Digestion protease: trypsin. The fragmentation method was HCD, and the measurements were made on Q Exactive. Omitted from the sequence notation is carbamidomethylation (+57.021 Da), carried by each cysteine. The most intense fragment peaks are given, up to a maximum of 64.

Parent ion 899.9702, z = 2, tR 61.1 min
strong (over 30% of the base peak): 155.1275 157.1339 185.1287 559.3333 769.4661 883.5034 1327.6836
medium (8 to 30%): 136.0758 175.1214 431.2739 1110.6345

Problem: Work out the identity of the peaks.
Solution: Imm-Y at 136.0758 | y(1) at 155.1275 | a(2) at 157.1339 | b(2) at 185.1287 | y(3) at 431.2739 | y(4) at 559.3333 | y(6) at 769.4661 | y(7) at 883.5034 | y(9) at 1110.6345 | y(11) at 1327.6836

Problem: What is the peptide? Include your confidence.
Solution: ALTDAGCNLNPLQYIK[Label:13C(6)15N(2)]
Confidence: very strong, 99%

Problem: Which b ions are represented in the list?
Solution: b2.

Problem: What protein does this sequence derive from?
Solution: Sec1 family domain-containing protein 1 (SCFD1, Q8WVM8, Homo sapiens), residues 479 to 494.

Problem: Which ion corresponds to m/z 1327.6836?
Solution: Ion y(11) is the peak at m/z 1327.6836: the last 11 residues (GCNLNPLQYIK), charge 1+.